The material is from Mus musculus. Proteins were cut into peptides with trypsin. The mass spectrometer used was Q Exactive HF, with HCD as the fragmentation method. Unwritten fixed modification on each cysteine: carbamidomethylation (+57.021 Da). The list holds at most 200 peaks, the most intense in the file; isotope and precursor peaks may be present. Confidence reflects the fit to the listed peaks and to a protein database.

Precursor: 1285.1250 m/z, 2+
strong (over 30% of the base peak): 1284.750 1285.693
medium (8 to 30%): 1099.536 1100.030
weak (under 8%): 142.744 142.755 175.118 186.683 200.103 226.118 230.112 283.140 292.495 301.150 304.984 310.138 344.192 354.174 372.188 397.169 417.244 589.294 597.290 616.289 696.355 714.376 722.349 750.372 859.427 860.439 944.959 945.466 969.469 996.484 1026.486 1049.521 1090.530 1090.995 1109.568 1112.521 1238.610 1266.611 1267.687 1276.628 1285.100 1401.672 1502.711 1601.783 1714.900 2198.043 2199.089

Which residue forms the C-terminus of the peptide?
It is lysine (K).

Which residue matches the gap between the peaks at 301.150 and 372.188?
The gap comes to 71.038. The residue that fits is alanine (A), residue mass 71.037.

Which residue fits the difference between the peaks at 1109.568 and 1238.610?
The step is 129.042; glutamate (E) has residue mass 129.043 and matches it.

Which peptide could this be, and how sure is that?
ATAGAPPDSSLVTYELHSRPEQDK 0.99

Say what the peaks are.
200.103: int. AGA; 226.118: b3-18; 230.112: int. TAG; 283.140: b4-18; 301.150: b4; 310.138: int. PPD; 344.192: a5; 354.174: b5-18; 372.188: b5; 397.169: int. PPDS; 616.289: y5; 859.427: y7; 944.959: y16(2+); 945.466: y16(2+) M+1; 996.484: y8; 1049.521: b12-18; 1090.530: b21(2+); 1099.536: y19(2+); 1100.030: y19(2+) M+1; 1109.568: y9; 1238.610: y10; 1276.628: precursor-17(2+); 1401.672: y11; 1502.711: y12; 1601.783: y13; 2198.043: y19

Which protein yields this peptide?
Dynactin subunit 2 (Dctn2, Q99KJ8), residues 195 to 218.

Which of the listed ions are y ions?
y5, y7, y8, y9, y10, y11, y12, y13, y16 and y19.

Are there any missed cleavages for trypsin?
No.